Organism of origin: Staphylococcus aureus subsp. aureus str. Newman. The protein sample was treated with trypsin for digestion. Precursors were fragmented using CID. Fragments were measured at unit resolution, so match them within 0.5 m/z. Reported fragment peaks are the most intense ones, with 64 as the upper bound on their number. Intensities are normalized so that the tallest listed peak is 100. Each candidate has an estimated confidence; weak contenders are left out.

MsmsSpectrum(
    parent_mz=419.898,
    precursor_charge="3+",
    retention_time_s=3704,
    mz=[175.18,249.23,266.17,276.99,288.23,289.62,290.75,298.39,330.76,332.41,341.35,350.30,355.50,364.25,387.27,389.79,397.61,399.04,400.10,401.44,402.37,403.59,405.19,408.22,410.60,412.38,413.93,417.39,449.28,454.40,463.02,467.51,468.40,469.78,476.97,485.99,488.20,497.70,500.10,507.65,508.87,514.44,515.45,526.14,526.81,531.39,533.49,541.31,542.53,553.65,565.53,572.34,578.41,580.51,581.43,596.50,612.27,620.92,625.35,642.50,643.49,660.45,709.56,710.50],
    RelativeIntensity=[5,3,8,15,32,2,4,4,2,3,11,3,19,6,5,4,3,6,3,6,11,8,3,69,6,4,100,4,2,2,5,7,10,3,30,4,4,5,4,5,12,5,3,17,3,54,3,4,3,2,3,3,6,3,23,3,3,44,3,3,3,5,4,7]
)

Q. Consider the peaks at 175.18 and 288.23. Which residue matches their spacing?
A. Observed difference: 113.05. Matching residue: leucine or isoleucine (L/I). Residue mass: 113.08.

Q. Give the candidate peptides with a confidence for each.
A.
1. QLKDIENEIR - near certain

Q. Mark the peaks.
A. parent-H2O+++ (413.93), y(4) (531.39), y(2) (288.23), b(8)-H2O++ (476.97), b(5)-NH3 (581.43), b(6)-H2O++ (355.50), y(8)++ (508.87), b(4)-NH3 (468.40), y(4)++ (266.17), y(1) (175.18), y(5) (660.45), y(3) (417.39)

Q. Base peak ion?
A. The annotation at m/z 413.93 is parent-H2O+++, which stands for the whole peptide after loss of water.